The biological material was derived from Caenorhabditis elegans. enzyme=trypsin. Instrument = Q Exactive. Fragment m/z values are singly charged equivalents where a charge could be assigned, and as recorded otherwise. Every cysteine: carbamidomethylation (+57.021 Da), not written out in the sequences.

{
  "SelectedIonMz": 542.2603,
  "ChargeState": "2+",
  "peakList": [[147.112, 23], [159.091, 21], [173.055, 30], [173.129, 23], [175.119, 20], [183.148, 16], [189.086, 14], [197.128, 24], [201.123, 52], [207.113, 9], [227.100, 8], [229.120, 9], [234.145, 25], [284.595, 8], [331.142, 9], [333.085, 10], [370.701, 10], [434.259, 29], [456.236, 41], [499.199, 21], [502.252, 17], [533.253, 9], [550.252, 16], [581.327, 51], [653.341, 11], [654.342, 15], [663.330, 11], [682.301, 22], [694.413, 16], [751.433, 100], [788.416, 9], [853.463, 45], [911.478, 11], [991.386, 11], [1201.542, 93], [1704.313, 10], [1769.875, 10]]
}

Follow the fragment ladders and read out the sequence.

Precursor m/z = 542.2603, charge = 2+, neutral mass = 1082.506 Da.

The y ladder begins at 19.018 (water plus a proton) and is read from the C-terminus:
y1 147.112: +128.094 = K
y2 234.145: +87.033 = S
y4 434.259: +200.114 = a gap, perhaps L/I + S, or T + V
y5 581.327: +147.068 = F
y6 694.413: +113.086 = L/I
y7 751.433: +57.020 = G
Delta (MH+ - last y): 332.08 = an open gap

With a proton (1.007) as the starting point, the b ladder from the N-terminus reads:
b2 173.055: +172.048 = a gap, perhaps D + G
b3 333.085: +160.030 = C(+57.02)

Partial sequence: <gap 172.048>CGLF<gap 200.114>SK. Mass does not tell L from I, so L stands for either.

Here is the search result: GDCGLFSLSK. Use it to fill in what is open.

172.048: GD, 172.048 by calculation
200.114: SL, 200.116 by calculation
Total: 1082.507 Da calculated, 1082.506 Da from the precursor.

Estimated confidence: 0.99
Annotation:
147.112,y1
234.145,y2
434.259,y4
581.327,y5
694.413,y6
751.433,y7
456.236,y8 2+
173.055,b2
333.085,b3
533.253,p-H2O 2+
173.129,int. SL-CO
201.123,int. SL
331.142,int. CGL